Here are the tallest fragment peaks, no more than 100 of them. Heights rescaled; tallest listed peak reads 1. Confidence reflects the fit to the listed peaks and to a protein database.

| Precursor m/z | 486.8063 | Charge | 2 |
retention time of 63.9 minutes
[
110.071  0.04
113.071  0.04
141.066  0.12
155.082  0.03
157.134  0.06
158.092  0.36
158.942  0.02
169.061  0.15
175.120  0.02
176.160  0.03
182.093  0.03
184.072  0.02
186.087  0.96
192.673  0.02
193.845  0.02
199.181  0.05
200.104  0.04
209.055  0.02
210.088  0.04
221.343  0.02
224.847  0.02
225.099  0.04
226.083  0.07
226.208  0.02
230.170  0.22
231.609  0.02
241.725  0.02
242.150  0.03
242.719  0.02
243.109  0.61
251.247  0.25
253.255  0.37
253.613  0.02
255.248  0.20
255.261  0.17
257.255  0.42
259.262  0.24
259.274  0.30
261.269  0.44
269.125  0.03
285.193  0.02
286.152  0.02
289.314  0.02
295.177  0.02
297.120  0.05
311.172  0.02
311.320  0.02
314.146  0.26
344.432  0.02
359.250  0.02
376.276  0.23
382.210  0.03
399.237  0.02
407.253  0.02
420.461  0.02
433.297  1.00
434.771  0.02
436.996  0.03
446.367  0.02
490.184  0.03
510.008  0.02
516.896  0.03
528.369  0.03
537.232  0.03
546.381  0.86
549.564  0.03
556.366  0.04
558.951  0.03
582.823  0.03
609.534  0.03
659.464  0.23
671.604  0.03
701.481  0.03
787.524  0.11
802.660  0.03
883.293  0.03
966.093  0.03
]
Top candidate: NAGAIIGK(tmt) (firm)
Mods: a TMT 6/10/11-plex tag on K8; Theoretical neutral mass: 971.5967 Da; Share of listed intensity explained: 58%; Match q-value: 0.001; Order not shown by the fragments: N1-A2
Interpreted peaks: a2 = 158.092; b2-NH3 = 169.061; b2 = 186.087; int(AGA) = 200.104; b3-H2O = 225.099; b3-NH3 = 226.083; tag ion = 230.170; int(GAI) = 242.150; b3 = 243.109; a4 = 286.152; b4-NH3 = 297.120; b4 = 314.146; y1-NH3 = 359.250; y1 = 376.276; y2 = 433.297; y3-H2O = 528.369; y3 = 546.381; y4 = 659.464; y6 = 787.524

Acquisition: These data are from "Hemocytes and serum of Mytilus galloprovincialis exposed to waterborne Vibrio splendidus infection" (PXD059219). This sample is of Mytilus galloprovincialis origin. Hemolymph pools centrifuged into hemocytes and serum; urea/thiourea/CHAPS lysis, acetone precipitation, TCEP/IAA, trypsin digestion; TMT-10plex labelling (5 control, 5 infected), high-pH reversed-phase fractionation into 8 fractions; nanoLC-MS/MS on LTQ-Orbitrap Elite. Recorded for this sample: run type: fraction series; material: hemocytes; tmt mix: 5 control and 5 Vibrio splendidus infected pools; fraction: high pH fraction 4. Peptides were generated by digestion with trypsin. Measurements were performed with LTQ Orbitrap Elite as the instrument.